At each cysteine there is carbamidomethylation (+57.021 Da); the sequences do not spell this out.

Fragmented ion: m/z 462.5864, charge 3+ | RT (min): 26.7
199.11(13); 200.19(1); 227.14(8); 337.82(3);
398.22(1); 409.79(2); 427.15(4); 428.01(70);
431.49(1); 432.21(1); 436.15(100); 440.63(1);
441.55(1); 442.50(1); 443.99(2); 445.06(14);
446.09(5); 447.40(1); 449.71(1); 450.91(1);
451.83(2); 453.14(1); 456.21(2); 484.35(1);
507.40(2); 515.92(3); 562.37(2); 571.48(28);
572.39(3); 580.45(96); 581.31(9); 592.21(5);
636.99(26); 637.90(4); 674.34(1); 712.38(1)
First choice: IIEQLDYINHK, probability 99%
Mods: none | Chemical formula: C63H100N16O19 | Mass error: +1.7 ppm | Matched intensity: 42% | Cleavages seen: 4 of 10 | Neutral mass: 1384.737 Da | Order not shown by the fragments: Q4-D6, Y7-K11
Explained peaks:
580.45 → y9²⁺
571.48 → y9-H2O²⁺
636.99 → y10²⁺
199.11 → a2
227.14 → b2
337.82 → y5²⁺
515.92 → y8²⁺

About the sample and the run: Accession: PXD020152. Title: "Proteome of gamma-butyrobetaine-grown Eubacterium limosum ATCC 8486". The specimen is from Eubacterium limosum. The enzyme used for digestion was trypsin. Instrument: Orbitrap Fusion. Low-resolution MS/MS; allow 0.5 m/z on fragment masses.